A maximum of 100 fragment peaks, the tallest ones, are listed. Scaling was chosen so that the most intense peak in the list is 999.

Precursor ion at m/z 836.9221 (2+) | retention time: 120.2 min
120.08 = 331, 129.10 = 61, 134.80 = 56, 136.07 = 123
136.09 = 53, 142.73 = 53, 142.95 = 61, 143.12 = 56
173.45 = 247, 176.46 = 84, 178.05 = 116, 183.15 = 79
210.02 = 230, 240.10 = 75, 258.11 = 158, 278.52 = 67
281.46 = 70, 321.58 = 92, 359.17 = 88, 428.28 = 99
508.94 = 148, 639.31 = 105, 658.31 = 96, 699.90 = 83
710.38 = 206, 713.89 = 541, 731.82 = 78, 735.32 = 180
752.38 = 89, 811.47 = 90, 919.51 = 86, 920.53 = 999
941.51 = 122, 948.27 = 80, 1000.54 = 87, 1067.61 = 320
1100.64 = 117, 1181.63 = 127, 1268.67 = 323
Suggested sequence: EGAFSNFPISEETIK(+4.03), fairly confident, 90%
Modifications: a SILAC label on K15
Formula: C75H109[2H]4N17O26
Theoretical neutral mass: 1671.8294 Da
Matched intensity: 46%
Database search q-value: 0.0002
Observed mass: 1671.830 Da
Order taken from the database: E1-A3, P8-I9, S10-K15
Matched peaks:
- y6, 710.38
- y8, 920.53
- y9, 1067.61
- y10, 1181.63
- y11, 1268.67
- b3, 258.11
- b3-H2O, 240.10
- b7-H2O, 735.32
- internal-NFP, 359.17
- immonium F, 120.08

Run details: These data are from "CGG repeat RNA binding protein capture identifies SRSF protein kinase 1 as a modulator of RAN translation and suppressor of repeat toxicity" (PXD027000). The sample analysed here came from Homo sapiens. Triplex SILAC HEK293T, PP7-tagged RNA baits captured with PCP-3xFLAG on M2 FLAG beads; on-bead DTT reduction and trypsin digestion; 50 cm PepMap C18 nano-LC, 180 min gradient; Orbitrap Fusion. Recorded for this sample: strain: HEK293T; material: cells; extract: FLAG pull-down of PP7-tagged RNA. Proteins were subjected to digestion with trypsin. Recorded with HCD fragmentation (instrument: Orbitrap Fusion).